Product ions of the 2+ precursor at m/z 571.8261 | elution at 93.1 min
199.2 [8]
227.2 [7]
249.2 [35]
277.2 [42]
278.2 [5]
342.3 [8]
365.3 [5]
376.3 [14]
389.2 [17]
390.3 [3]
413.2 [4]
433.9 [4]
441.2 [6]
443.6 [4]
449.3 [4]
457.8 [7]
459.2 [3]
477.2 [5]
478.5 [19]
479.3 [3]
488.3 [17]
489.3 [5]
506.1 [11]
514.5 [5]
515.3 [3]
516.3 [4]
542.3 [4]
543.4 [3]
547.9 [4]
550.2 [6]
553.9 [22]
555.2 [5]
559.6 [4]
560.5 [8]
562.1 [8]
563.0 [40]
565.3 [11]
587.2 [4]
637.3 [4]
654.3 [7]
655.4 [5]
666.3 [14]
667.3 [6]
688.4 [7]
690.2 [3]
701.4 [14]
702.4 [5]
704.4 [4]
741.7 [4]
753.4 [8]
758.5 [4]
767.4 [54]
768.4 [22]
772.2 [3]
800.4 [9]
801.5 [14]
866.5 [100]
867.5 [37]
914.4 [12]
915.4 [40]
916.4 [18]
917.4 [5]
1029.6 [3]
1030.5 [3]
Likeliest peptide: LYVTTSLFAK
ID confidence: high, 99%
Mods: none
Chemical formula: C55H87N11O15
Calculated mass: 1141.6383 Da
Bond coverage: 7 of 9
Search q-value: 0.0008
Order not shown by the fragments: F8-K10
Ions assigned: 249.2 = a2, 277.2 = b2, 365.3 = y3, 376.3 = b3, 449.3 = a4, 459.2 = b4-H2O, 477.2 = b4, 478.5 = y4, 479.3 = y4 isotope, 560.5 = b5-H2O, 563.0 = precursor-H2O++, 565.3 = y5, 637.3 = a6, 666.3 = y6, 667.3 = y6 isotope, 767.4 = y7, 768.4 = y7 isotope, 866.5 = y8, 867.5 = y8 isotope, 1029.6 = y9, 1030.5 = y9 isotope

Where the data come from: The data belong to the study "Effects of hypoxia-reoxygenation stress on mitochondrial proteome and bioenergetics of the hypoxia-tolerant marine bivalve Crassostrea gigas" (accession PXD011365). Species: Magallana gigas. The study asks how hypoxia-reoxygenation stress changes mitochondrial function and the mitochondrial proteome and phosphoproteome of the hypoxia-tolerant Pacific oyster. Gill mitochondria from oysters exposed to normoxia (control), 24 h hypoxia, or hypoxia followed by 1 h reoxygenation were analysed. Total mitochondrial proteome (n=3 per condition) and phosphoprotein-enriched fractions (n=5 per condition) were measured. Conditions of this sample: material: gill mitochondria; extract: phosphoprotein-enriched mitochondrial proteins. Digest: trypsin. Ion dissociation was performed by CID. Fragment masses are of low resolution, good to about 0.5 m/z.